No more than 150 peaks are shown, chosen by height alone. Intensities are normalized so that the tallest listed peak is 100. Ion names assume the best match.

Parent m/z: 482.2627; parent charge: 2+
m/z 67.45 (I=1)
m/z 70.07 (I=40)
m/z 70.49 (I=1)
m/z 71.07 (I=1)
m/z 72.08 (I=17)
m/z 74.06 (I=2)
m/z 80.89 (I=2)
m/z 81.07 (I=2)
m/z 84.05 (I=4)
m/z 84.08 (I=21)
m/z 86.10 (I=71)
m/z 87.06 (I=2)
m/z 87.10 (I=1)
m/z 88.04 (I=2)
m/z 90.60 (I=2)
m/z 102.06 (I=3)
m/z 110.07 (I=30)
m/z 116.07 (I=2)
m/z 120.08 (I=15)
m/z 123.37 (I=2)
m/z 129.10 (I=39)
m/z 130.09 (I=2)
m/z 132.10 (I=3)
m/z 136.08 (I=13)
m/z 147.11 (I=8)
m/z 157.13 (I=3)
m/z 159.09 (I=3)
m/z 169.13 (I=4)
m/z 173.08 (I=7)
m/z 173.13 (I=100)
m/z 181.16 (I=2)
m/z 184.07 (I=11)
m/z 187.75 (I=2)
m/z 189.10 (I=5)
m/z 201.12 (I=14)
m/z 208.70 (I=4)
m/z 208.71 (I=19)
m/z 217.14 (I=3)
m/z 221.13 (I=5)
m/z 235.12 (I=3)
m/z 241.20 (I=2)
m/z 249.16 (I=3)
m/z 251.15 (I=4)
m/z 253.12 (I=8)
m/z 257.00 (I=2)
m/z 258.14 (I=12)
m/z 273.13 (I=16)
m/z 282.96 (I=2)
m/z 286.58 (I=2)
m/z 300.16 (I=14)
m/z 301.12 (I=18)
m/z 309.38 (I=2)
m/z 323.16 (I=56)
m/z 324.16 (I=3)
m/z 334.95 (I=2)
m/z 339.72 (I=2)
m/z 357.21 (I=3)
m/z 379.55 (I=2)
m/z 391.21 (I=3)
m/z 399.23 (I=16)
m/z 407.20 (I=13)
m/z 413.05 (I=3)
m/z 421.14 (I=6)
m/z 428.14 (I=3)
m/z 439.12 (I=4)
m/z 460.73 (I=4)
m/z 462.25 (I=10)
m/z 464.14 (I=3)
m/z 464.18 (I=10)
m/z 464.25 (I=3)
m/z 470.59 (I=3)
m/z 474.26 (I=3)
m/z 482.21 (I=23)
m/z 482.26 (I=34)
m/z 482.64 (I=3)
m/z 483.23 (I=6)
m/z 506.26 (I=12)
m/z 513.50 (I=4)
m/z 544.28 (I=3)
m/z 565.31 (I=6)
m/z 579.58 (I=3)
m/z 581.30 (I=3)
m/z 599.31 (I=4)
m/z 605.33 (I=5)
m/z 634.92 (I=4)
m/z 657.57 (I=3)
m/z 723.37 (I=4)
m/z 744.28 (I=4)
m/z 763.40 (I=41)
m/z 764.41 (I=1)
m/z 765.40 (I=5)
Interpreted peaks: 72.08 is immonium V; 84.05 is immonium E-H2O; 84.08 is immonium K-NH3; 86.10 is immonium L/I; 87.10 is immonium L/I iso1; 102.06 is immonium E; 129.10 is y1-H2O; 130.09 is y1-NH3; 147.11 is y1; 173.13 is a2; 201.12 is b2; 258.14 is y2-H2O; 357.21 is int(SAVV); 407.20 is y3; 482.26 is prec 2+; 506.26 is y4; 605.33 is y5; 763.40 is y7; 764.41 is y7 iso1
Top candidate: SISAVVMEK, 99%
Chemical formula: C41H74N10O14S
Explained intensity: 46%
Protein: Bridge-like lipid transfer protein family member 1 (BLTP1, Q2LD37)
Protein positions: 2519-2527
Residues the ladder does not order: S1-I2, S3-A4, M7-E8

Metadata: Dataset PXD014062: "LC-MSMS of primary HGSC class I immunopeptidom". The sample derives from Homo sapiens. Conditions of this sample: material: ovarian tumor tissue; clinical group: high-grade serous ovarian carcinoma; extract: MHC class I immunoprecipitated peptides (W6/32). No digest: the peptides were measured without adding a protease. The instrument was Q Exactive HF.